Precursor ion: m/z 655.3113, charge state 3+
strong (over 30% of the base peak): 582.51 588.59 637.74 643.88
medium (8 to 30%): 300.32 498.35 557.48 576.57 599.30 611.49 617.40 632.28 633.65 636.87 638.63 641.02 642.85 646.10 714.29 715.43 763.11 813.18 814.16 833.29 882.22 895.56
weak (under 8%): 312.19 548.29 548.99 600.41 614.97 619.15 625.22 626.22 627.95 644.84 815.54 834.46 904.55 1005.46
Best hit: NSHTGDVTFTALDTGEHR[Label:13C(6)] (0.90)
Modifications: a heavy SILAC label on R18
Elemental formula: C75[13C]6H124N26O31
Calculated monoisotopic mass: 1962.9127 Da
Mass error: -0.3 ppm
Explained intensity: 39%
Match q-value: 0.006
Protein: Protein ERP5 (ERP5, P38819)
Location: 85-102
Protein's organism: Saccharomyces cerevisiae
Precursor neutral mass: 1962.912 Da
Stretches of unproven order: H3-T4, G5-F9, L12-R18
Explained peaks:
833.29  y7
904.55  y8
1005.46  y9
763.11  y14²⁺
882.22  y16²⁺
588.59  y16³⁺
617.40  y17³⁺
300.32  y2-H2O
582.51  y16-H2O³⁺
557.48  b11-H2O²⁺
834.46  y7+i

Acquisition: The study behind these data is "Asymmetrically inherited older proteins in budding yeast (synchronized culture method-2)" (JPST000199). Material from Saccharomyces cerevisiae was analysed. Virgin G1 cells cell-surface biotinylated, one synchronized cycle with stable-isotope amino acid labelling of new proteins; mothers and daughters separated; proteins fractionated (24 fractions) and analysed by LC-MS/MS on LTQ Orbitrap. Sample details: run type: fraction series; material: daughter cells; time: one synchronized cell cycle from virgin G1 cells; fraction: 8. enzyme=trypsin. Instrument | LTQ Orbitrap. MS2 resolution: low (0.5 m/z tolerance).